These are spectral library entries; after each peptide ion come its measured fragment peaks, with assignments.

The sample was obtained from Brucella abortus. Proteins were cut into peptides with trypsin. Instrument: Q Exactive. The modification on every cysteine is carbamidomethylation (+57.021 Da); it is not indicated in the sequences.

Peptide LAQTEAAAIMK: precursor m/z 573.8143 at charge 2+
129.103 <33> y1-H2O
130.086 <11> y1-NH3
136.077 <11>
147.114 <36> y1
157.134 <63> a2
175.120 <40>
185.129 <53> b2
187.108 <14>
200.105 <16> internal-AQ
201.125 <9>
203.121 <30>
212.104 <9>
256.165 <10> internal-AAI
274.123 <13>
278.154 <47> y2
283.141 <13>
343.164 <10> internal-EAAA
388.231 <12>
391.239 <31> y3
413.163 <15>
426.202 <13>
444.208 <11>
461.172 <9>
462.275 <29> y4
472.747 <62> y9-H2O++
483.214 <10>
533.311 <42> y5
554.258 <12>
555.249 <16>
556.316 <11>
557.296 <11>
604.349 <63> y6
625.295 <10>
715.383 <9> y7-H2O
733.390 <40> y7
742.385 <9>
834.438 <100> y8
945.476 <28> y9-NH3
962.503 <31> y9
963.490 <10>
1033.537 <32> y10
Match probability: 99%

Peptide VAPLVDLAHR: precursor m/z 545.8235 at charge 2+
120.081 <2>
136.076 <5>
141.103 <2> internal-AP-CO
143.116 <14> a2
158.092 <4> y1-NH3
169.097 <3> internal-AP
171.113 <8> b2
175.119 <32> y1
183.150 <60> internal-PL-CO
185.165 <8>
201.124 <1>
207.113 <4>
211.144 <45> internal-PL
213.141 <5>
229.093 <1>
255.108 <1>
268.165 <3> b3
272.134 <4>
273.119 <1>
282.189 <5>
289.161 <5>
295.150 <1> y2-NH3
310.213 <8> internal-PLV
312.179 <6> y2
319.162 <1>
328.185 <1> internal-LVD
333.189 <10>
353.254 <1> a4
355.701 <4> y6++
363.166 <1>
366.186 <1> y3-NH3
369.151 <3>
381.248 <2> b4
383.215 <13> y3
386.178 <4>
412.242 <9> y7++
425.240 <10> internal-PLVD
451.765 <1> y8-H2O++
460.770 <74> y8++
496.298 <40> y4
496.789 <1>
511.223 <3>
524.284 <4>
528.251 <7>
538.321 <1> internal-PLVDL
542.307 <12>
594.302 <1> y5-NH3
609.359 <1> internal-PLVDLA
611.327 <57> y5
693.369 <2> y6-NH3
710.396 <100> y6
728.384 <6>
823.480 <43> y7
856.439 <1>
876.434 <3>
877.443 <10>
889.452 <1>
903.495 <1>
920.534 <46> y8
976.501 <1>
991.568 <1> y9
Match probability: 99%